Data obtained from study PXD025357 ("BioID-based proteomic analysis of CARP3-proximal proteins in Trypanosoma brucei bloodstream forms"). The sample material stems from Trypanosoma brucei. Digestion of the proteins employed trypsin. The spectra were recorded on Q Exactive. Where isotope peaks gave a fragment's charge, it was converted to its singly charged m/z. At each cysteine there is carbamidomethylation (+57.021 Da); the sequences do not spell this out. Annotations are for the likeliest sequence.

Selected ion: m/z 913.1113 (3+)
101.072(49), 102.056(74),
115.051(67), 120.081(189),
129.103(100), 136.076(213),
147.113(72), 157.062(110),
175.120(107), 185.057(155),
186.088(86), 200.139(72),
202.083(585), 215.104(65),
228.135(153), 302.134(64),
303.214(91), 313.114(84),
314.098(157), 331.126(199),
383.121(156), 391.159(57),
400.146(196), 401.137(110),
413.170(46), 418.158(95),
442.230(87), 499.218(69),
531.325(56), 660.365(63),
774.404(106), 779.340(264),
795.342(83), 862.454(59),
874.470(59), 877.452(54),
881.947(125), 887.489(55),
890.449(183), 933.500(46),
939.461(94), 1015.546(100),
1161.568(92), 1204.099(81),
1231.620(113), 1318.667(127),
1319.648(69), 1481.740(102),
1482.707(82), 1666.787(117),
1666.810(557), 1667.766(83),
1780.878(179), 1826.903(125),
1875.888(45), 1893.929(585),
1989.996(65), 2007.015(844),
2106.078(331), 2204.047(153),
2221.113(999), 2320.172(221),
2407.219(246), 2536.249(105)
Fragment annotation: 147.113 = y1 +K, 303.214 = y2 +R, 531.325 = y4 +VE, 660.365 = y5 +E, 774.404 = y6 +N, 887.489 = y7 +L, 1015.546 = y8 +Q, 1231.620 = y10 +SE, 1318.667 = y11 +S, 1481.740 = y12 +Y, 1666.810 = y14 +GQ, 890.449 = y15 2+ +L, 1893.929 = y16 +N, 2007.015 = y17 +L, 2106.078 = y18 +V, 2221.113 = y19 +D, 2320.172 = y20 +V, 2407.219 = y21 +S, 1204.099 = y21 2+, 2536.249 = y22 +E, 202.083 = b2 +SN, 331.126 = b3 +E, 418.158 = b4 +S, 129.103 = y1-H2O, 881.947 = y15-NH3 2+, 1875.888 = y16-H2O, 1989.996 = y17-NH3, 2204.047 = y19-NH3, 185.057 = b2-NH3, 313.114 = b3-H2O, 314.098 = b3-NH3, 400.146 = b4-H2O, 401.137 = b4-NH3, 499.218 = b5-H2O, 186.088 = internal GQ, 200.139 = internal LN-CO, 215.104 = internal VD, 228.135 = internal LN, 302.134 = internal SVD, 442.230 = internal DVLN, 101.072 = imm(Q), 102.056 = imm(E), 136.076 = imm(Y)
Interpretation: SNESVDVLNLGQYSSEQLNEVERK, probability 0.99
Mods: none; Monoisotopic mass: 2736.3202 Da; Precursor error: -3.0 ppm; Share of listed intensity explained: 79%; Bonds covered: 19 of 23; Protein match: Flagellum targeting protein kharon1 (Tb10.6k15.1500, Q38A80); Location: 226-249; Observed mass: 2736.312 Da